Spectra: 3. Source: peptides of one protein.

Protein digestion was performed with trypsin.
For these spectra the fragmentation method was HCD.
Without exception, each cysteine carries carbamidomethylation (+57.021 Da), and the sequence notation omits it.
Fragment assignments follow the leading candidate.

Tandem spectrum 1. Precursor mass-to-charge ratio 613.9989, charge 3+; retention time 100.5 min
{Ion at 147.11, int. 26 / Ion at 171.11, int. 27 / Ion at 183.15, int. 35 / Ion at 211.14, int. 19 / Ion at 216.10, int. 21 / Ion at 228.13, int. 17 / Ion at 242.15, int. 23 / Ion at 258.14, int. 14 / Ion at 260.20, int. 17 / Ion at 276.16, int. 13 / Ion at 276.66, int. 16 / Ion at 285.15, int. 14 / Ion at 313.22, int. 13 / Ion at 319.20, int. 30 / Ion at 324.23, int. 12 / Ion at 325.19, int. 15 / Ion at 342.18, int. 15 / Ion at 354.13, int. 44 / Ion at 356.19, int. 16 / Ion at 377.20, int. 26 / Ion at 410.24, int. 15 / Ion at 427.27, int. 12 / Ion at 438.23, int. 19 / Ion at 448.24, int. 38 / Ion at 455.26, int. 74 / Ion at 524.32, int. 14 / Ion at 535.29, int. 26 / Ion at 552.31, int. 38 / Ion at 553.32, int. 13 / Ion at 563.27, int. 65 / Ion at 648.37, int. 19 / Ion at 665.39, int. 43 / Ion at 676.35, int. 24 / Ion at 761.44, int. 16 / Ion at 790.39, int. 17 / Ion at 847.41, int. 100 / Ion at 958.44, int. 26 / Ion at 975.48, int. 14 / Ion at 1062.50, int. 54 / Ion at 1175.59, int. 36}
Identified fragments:
147.11: y1+
171.11: b2+
183.15: internal-PI-CO
211.14: internal-PI
216.10: internal-SQ
228.13: internal-NI
242.15: b3+
258.14: y2-H2O+
276.16: y2+
285.15: internal-AVN
324.23: internal-PIL
325.19: internal-NPI
342.18: internal-GAVN
377.20: y3+
427.27: a5+
448.24: y4+
455.26: b5+
524.32: a6+
535.29: b6-NH3+
552.31: b6+
563.27: y5+
648.37: b7-NH3+
665.39: b7+
676.35: y6+
790.39: y7+
847.41: y8+
958.44: y9-NH3+
975.48: y9+
1062.50: y10+
1175.59: y11+
Peptide matches:
- IGAVNPILSQGNIDATEK, near certain, 99%

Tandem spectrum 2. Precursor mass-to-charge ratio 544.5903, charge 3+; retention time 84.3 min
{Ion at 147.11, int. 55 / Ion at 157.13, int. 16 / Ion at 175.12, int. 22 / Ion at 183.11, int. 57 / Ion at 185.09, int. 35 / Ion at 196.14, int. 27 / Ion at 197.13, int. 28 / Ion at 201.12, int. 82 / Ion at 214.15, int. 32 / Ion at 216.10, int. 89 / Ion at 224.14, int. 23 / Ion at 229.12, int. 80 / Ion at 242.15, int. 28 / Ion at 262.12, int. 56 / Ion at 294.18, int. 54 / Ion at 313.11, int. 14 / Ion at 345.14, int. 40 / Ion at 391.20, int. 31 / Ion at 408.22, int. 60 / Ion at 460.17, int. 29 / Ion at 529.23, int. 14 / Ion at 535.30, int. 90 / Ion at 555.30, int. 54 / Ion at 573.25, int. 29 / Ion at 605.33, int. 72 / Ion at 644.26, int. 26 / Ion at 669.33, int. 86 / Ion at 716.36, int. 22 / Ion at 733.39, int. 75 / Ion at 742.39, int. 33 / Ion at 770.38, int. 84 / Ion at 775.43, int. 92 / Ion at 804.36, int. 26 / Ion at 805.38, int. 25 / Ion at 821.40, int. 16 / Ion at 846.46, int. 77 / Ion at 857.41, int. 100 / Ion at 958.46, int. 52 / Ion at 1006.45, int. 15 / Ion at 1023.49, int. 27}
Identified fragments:
147.11: y1+
201.12: a2+
216.10: internal-SQ
229.12: b2+
262.12: internal-NF
294.18: y2+
345.14: internal-SQE
391.20: y3-NH3+
408.22: y3+
555.30: y4+
573.25: b5+
669.33: y5+
770.38: y6+
857.41: y7+
958.46: y8+
Peptide matches:
- LDSQETTSTNFNFK, near certain, 99%

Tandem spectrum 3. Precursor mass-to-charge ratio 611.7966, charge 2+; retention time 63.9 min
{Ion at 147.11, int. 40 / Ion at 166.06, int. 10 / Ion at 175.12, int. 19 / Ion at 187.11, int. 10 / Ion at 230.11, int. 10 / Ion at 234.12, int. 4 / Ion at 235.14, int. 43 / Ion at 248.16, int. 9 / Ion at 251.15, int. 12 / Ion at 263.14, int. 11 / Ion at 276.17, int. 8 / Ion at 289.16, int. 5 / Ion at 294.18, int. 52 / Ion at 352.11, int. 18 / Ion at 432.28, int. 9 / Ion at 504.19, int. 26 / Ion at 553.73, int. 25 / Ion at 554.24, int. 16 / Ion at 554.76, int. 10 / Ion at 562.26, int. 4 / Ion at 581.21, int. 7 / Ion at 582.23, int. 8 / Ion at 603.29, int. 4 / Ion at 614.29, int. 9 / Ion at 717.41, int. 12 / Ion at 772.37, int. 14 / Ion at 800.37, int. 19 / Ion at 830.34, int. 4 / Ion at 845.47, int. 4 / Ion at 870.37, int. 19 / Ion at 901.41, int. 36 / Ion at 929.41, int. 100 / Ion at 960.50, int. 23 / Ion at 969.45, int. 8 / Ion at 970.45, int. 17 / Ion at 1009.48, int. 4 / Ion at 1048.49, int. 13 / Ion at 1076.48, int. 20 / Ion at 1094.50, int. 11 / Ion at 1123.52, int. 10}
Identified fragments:
147.11: y1+
234.12: b4-H2O++
276.17: y2-H2O+
294.18: y2+
562.26: y8++
614.29: b5+
772.37: a6+
800.37: b6+
901.41: a7+
929.41: b7+
1009.48: y7+
1048.49: a8+
1076.48: b8+
1123.52: y8+
Peptide matches:
- VNDREWEFK, near certain, 99%

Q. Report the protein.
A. Flagellar hook protein FlgE (B9G79_02495, A0A1Z3N4W1, Bdellovibrio bacteriovorus).

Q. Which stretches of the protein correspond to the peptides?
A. IGAVNPILSQGNIDATEK (66-83), VNDREWEFK (210-218), LDSQETTSTNFNFK (250-263).

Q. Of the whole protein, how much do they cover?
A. In residues: 41 of 427, or 10%.